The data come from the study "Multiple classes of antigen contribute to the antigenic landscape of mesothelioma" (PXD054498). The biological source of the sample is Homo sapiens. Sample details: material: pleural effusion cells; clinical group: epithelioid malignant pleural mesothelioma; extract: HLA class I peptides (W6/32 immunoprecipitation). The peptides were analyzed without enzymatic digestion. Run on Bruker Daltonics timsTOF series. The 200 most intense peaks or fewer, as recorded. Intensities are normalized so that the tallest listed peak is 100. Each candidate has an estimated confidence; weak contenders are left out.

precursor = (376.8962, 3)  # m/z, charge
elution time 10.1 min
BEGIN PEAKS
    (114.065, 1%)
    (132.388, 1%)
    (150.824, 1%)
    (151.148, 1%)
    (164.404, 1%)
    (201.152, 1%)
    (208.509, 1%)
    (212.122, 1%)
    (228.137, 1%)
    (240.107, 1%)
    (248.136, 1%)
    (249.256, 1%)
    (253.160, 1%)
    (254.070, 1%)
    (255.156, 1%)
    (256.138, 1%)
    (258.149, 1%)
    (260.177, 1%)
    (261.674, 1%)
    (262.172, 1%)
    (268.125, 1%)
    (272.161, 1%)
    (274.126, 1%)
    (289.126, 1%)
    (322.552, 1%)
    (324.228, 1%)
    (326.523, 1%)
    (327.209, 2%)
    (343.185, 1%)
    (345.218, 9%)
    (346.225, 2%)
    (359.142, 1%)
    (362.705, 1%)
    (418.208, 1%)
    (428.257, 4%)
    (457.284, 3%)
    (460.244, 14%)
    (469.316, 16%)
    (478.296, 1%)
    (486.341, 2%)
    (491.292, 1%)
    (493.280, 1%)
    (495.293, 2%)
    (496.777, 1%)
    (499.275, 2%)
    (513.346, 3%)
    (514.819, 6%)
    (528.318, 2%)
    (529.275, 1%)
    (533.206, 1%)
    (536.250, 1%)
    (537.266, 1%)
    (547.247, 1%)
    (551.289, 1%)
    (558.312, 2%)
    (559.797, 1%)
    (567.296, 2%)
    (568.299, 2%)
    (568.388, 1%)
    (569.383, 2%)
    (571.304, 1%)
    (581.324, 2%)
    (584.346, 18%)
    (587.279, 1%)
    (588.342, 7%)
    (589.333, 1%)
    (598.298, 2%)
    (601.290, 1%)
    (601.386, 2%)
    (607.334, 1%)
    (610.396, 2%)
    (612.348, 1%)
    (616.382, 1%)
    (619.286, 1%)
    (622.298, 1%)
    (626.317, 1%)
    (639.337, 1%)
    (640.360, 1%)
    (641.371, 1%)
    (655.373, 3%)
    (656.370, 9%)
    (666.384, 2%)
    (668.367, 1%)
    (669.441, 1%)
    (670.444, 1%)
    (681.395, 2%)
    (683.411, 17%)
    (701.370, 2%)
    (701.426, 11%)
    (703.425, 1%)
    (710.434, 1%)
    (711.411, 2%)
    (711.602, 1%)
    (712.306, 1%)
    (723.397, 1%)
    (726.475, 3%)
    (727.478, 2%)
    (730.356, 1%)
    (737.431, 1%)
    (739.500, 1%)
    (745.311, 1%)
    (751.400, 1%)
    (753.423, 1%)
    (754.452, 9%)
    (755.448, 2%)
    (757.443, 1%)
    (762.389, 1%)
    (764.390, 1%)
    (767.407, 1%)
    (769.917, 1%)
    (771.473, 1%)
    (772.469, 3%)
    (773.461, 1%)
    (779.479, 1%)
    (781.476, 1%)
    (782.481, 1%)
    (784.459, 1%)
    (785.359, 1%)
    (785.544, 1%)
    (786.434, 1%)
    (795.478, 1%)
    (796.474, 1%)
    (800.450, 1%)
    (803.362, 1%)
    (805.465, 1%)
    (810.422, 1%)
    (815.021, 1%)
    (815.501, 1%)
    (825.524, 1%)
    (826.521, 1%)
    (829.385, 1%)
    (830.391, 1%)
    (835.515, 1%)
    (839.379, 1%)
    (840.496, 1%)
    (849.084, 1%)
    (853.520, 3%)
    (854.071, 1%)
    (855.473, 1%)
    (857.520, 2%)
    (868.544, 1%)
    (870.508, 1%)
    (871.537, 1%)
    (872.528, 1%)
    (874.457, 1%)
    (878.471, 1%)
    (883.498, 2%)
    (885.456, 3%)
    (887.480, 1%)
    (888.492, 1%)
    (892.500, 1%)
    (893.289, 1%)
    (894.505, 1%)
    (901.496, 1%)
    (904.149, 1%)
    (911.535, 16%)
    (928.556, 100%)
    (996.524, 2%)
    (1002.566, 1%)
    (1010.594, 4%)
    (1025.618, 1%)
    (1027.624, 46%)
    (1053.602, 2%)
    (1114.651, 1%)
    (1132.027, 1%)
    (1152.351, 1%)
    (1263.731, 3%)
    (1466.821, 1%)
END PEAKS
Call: TVARLKDVAR
Confidence in the match: very high, 99%
Competing matches: nothing close
Modifications: none
Calculated mass: 1127.6775 Da
Explained intensity: 59%
Cleavages seen: 7 of 9
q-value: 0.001
Source protein: E3 ubiquitin-protein ligase HERC2 (HERC2, O95714)
Location: 1023-1032
Taxon: Homo sapiens
Fragment annotation:
ion	m/z
b5-18(2+)	262.17
b3	272.16
y3-18	327.21
y3	345.22
y3 13C	346.23
b4	428.26
y4	460.24
ARLK internal	469.32
y5-17	571.30
y5	588.34
b6	669.44
b6 13C	670.44
y6-18	683.41
y6	701.43
b7	784.46
y7-17	840.50
y7	857.52
y8-17	911.54
y8	928.56
y9-17	1010.59
y9	1027.62